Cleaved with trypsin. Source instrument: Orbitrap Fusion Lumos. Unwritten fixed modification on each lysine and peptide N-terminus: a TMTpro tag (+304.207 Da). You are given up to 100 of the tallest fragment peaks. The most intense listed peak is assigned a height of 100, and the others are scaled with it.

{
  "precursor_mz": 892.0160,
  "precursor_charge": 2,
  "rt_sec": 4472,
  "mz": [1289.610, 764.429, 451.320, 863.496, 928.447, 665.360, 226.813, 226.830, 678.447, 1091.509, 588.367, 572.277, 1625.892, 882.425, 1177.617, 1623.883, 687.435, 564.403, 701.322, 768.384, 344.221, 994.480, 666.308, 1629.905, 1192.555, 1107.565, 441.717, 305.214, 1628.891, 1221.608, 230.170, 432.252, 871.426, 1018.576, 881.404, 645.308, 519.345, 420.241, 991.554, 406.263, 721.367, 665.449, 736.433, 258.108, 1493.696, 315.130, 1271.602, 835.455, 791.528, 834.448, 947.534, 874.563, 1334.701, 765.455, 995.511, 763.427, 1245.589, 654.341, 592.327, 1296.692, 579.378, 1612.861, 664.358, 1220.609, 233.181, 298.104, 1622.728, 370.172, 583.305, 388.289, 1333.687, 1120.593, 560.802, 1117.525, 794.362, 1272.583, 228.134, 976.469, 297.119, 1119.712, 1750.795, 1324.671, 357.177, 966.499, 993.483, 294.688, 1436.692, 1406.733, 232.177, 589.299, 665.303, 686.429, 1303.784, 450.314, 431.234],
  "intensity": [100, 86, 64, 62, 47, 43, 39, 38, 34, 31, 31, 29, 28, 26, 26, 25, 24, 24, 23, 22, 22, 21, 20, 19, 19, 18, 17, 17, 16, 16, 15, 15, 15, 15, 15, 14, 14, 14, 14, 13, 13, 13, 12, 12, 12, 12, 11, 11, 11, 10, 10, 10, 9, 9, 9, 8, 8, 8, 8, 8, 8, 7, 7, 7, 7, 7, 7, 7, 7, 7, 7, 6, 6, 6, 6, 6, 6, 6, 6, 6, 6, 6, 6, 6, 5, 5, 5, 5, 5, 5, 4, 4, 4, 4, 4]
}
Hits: {"TGEELLAWQK": "90%"}
Mods: only the fixed ones | Elemental formula: C69[13C]14H133N15[15N]4O23 | Theoretical neutral mass: 1782.0173 Da | Error: +0.1 ppm | Matched intensity: 12% | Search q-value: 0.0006
Peak identities:
ion	m/z
y1	451.32
intact tag	305.21
b7	1018.58
b1	406.26
b4	721.37
b5 isotope	835.46
b5	834.45
b6	947.53
y3	765.46
b3	592.33
y2	579.38